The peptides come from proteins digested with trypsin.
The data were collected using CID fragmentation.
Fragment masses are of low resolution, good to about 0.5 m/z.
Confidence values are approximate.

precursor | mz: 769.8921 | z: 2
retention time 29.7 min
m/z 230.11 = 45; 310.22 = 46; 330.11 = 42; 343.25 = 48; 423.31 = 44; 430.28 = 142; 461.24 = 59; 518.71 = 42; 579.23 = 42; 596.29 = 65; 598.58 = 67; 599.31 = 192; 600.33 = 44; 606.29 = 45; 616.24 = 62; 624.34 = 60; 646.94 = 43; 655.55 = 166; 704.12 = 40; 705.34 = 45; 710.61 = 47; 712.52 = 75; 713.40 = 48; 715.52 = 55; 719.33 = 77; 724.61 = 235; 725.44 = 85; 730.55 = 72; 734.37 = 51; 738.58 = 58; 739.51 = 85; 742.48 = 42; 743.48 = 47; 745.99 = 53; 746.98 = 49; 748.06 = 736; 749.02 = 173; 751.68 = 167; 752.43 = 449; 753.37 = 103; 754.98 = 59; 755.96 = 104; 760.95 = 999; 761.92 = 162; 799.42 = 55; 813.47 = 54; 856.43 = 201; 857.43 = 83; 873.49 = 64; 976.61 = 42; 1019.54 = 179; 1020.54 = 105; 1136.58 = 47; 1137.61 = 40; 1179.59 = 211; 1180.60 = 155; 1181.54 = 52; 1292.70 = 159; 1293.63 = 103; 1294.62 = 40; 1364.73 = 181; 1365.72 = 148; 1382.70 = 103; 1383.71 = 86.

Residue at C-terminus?
Arginine (R).

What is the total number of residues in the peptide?
Its length is 13 residues.

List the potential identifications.
TQIC(cam)YGSIGEVRR
Probability correct: 0.99
Could also be: n/a

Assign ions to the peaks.
230.11 (b2) | 343.25 (b3) | 430.28 (y3) | 616.24 (y5) | 655.55 (y11++) | 705.34 (b6-H2O) | 712.52 (y6-NH3) | 719.33 (y12++) | 760.95 (prec-H2O++) | 799.42 (y7-NH3) | 856.43 (y8-NH3) | 857.43 (y8-NH3 isotope) | 873.49 (y8) | 1019.54 (y9-NH3) | 1020.54 (y9-NH3 isotope) | 1179.59 (y10-NH3) | 1180.60 (y10-NH3 isotope) | 1292.70 (y11-NH3) | 1293.63 (y11-NH3 isotope) | 1364.73 (b12) | 1365.72 (b12 isotope)

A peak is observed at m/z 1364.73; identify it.
The m/z 1364.73 peak is b12, meaning the first 12 residues (TQICYGSIGEVR), charge 1+.

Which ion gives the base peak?
m/z 760.95, ion prec-H2O++, the whole peptide after loss of water.